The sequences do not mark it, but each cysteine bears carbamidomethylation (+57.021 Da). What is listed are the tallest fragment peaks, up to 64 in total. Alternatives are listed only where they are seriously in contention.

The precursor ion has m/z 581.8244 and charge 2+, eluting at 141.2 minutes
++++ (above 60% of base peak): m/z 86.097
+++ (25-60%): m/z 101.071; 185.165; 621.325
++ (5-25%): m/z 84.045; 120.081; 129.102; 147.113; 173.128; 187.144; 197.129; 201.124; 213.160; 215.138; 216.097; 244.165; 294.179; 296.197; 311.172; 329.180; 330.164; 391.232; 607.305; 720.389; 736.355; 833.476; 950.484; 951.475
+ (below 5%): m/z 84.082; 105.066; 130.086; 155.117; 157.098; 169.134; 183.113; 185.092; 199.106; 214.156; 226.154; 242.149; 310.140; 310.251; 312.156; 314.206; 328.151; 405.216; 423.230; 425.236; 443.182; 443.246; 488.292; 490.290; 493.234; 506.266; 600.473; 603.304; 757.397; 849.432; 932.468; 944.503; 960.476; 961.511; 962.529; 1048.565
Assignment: LSQ(deam)ILTDFPK - 0.75; alternatively LSQILTDFPK as its M+1 isotope - 0.25
Protein match: GTP-binding protein 4 (GTPBP4, Q9BZE4)
Location: 62-71
Species: Homo sapiens
Labelled peaks, assuming the first:
ion	m/z
y1	147.113
y2	244.165
y3	391.232
y4	506.266
y5	607.305
y6	720.389
y7	833.476
y8	962.529
b2	201.124
b3	330.164
b4	443.246
y1-H2O	129.102
y1-NH3	130.086
y2-H2O	226.154
y8-H2O	944.503
b2-H2O	183.113
b3-H2O	312.156
b4-H2O	425.236
a2	173.128
int LT-CO	187.144
int LT-H2O	197.129
int LT	215.138
imm K-NH3	84.082
imm L/I	86.097
imm F	120.081

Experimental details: The sample derives from Homo sapiens. Sample conditions: material: cell line; strain: JHOS4. The sample was digested using trypsin. Spectra were acquired by HCD fragmentation.